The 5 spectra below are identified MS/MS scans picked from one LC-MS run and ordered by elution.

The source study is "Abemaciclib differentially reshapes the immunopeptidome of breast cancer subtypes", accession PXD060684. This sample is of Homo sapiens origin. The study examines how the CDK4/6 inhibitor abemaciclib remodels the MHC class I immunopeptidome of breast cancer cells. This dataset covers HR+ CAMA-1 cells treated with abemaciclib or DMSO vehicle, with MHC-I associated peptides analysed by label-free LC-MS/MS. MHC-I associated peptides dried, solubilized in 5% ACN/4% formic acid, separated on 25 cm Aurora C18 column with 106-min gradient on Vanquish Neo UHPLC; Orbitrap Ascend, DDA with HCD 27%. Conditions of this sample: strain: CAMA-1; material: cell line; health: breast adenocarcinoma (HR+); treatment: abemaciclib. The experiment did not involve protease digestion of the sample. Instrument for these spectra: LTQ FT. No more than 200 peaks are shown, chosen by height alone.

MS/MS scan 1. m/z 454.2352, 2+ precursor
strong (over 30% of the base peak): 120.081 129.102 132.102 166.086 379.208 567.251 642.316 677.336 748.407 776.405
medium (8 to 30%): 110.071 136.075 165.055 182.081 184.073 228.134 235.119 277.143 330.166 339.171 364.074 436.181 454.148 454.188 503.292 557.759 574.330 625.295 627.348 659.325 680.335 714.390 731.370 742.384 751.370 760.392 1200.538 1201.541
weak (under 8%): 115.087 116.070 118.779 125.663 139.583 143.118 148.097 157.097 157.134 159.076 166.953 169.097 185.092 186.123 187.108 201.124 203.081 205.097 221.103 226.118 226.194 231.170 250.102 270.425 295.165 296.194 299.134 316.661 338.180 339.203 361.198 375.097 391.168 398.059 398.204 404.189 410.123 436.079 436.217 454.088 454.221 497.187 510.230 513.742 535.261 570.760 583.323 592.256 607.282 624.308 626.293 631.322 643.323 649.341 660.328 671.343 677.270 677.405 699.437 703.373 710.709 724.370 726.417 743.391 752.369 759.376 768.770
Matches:
1) GVAIGGDRY (secure)
Protein match: ATP-citrate synthase (ACLY, P53396) | Organism: Homo sapiens | Order not fixed by the main ion series: G1-V2, G6-D7
Annotated peaks: a2 at 129.10, immonium Y at 136.08, b2 at 157.10, y1 at 182.08, b3 at 228.13, y2 at 338.18, y3-NH3 at 436.18, y4 at 510.23, y5 at 567.25, y6 at 680.34, y7 at 751.37, y7 M+1 at 752.37

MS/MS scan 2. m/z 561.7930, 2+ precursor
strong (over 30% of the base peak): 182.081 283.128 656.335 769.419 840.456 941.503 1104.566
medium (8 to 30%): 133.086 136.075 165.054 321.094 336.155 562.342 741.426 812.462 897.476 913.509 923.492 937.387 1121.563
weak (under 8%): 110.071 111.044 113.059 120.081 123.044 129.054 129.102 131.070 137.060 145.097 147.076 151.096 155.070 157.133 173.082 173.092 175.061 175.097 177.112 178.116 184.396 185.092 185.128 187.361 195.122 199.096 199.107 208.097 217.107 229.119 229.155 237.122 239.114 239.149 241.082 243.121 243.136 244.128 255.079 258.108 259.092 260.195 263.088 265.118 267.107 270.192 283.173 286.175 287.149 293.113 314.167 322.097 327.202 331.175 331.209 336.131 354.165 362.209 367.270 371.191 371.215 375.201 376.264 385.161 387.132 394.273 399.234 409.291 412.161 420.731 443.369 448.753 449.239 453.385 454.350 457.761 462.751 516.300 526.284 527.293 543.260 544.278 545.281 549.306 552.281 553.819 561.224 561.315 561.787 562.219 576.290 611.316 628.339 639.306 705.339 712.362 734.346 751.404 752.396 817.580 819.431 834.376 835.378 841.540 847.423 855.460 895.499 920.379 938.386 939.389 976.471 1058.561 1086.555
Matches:
1) RLEQEIATY (secure)
Order not fixed by the main ion series: R1-L2
Annotated peaks: immonium Y at 136.08, internal AT-CO at 145.10, internal AT at 173.09, y1 at 182.08, internal LE at 243.14, internal EQ at 258.11, y2-H2O at 265.12, b2 at 270.19, y2 at 283.13, internal IAT at 286.18, y3-H2O at 336.16, y3 at 354.17, internal LEQ at 371.19, b3 at 399.23, b7(2+) at 420.73, y4-H2O at 449.24, b4 at 527.29, a5 at 628.34, b5-NH3 at 639.31, b5 at 656.34, a6 at 741.43, b6-H2O at 751.40, b6-NH3 at 752.40, b6 at 769.42, a7 at 812.46, b7 at 840.46, a8 at 913.51, b8-H2O at 923.49, b8 at 941.50
Probably mixed in: ALCEENMRGV/2 at m/z 561.26, with b2 at 185.13, y3 at 331.21, y5 at 576.29, y7 at 834.38, y8 at 937.39

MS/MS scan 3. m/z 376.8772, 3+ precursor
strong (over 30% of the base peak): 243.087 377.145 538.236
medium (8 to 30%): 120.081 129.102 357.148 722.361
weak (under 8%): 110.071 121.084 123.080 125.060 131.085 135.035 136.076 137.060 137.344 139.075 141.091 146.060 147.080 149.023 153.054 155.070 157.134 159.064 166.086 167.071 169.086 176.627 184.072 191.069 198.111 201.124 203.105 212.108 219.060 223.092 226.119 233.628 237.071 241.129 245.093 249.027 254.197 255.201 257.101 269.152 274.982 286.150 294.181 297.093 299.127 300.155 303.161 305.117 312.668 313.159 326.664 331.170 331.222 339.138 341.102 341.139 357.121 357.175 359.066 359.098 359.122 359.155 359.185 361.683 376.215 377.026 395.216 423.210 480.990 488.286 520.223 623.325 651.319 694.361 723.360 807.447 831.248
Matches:
1) REHDIAIKF (secure)
Protein match: Cell division cycle protein 27 homolog (CDC27, P30260) | Organism: Homo sapiens | Order not fixed by the main ion series: R1-E2
Annotated peaks: immonium H at 110.07, immonium F at 120.08, immonium F M+1 at 121.08, y1 at 166.09, b3-H2O(2+) at 203.11, b3(2+) at 212.11, b2 at 286.15, y2 at 294.18, internal DIA at 300.16, b6(2+) at 361.68, a3 at 395.22, b3 at 423.21, b4-H2O at 520.22, b4 at 538.24, a5 at 623.33, b5 at 651.32, a6 at 694.36, b6 at 722.36, b6 M+1 at 723.36

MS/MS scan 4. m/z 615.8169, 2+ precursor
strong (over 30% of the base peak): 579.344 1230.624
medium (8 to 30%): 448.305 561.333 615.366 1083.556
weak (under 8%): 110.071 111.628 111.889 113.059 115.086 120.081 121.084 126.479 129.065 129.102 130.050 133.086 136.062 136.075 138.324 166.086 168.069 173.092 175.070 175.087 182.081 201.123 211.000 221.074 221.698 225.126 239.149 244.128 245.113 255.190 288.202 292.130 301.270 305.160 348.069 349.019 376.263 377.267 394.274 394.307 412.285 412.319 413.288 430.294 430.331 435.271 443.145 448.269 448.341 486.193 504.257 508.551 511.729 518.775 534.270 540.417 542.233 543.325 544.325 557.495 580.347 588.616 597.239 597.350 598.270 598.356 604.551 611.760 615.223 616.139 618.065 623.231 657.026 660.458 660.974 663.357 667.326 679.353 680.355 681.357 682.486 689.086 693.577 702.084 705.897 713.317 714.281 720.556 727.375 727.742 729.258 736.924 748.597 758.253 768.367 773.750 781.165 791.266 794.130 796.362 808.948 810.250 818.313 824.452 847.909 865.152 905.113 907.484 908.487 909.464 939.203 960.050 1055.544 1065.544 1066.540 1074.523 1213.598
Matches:
1) RAFEYEIRF (probable)
Protein match: Mitotic checkpoint serine/threonine-protein kinase BUB1 beta (BUB1B, O60566) | Organism: Homo sapiens | Order not fixed by the main ion series: A2-E4
Annotated peaks: immonium F at 120.08, immonium F M+1 at 121.08, immonium Y at 136.08, y1 at 166.09, y2-NH3 at 305.16, y3 at 435.27, b4 at 504.26, b5 at 667.33, y5 at 727.38, a6 at 768.37, b6 at 796.36, b7 at 909.46, b8 at 1065.54, b8 M+1 at 1066.54, y8 at 1074.52, precursor at 1230.62

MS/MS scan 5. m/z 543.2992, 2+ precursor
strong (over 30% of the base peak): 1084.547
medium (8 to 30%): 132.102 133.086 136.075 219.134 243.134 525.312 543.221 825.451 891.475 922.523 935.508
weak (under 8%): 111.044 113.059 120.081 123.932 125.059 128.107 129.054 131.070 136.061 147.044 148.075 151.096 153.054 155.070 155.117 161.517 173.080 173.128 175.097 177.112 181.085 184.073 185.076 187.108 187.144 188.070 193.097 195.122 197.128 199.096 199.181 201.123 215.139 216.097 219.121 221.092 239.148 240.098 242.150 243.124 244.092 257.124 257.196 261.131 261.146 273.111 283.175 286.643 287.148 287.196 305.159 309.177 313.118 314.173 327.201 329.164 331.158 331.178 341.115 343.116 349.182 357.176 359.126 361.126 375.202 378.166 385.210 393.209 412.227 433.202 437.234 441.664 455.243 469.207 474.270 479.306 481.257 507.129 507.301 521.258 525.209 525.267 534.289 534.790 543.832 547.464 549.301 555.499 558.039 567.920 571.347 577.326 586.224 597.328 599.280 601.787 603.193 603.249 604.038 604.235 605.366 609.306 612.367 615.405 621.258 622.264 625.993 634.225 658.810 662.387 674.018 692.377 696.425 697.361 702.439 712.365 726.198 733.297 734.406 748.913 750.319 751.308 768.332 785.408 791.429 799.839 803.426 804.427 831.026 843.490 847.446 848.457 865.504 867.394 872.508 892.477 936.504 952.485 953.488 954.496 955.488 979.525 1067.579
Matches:
1) YGYSKLIEL (secure)
Protein match: Meiosis regulator and mRNA stability factor 1 (MARF1, Q9Y4F3) | Organism: Homo sapiens | Order not fixed by the main ion series: none
Annotated peaks: y1 at 132.10, immonium Y at 136.08, a2 at 193.10, b2 at 221.09, y2-H2O at 243.13, y2 at 261.15, precursor-H2O(2+) at 534.29, b5 at 599.28, y5 at 615.41, y6 at 702.44, b6 at 712.37, b7 at 825.45, y7 at 865.50, y8 at 922.52, b8 at 954.50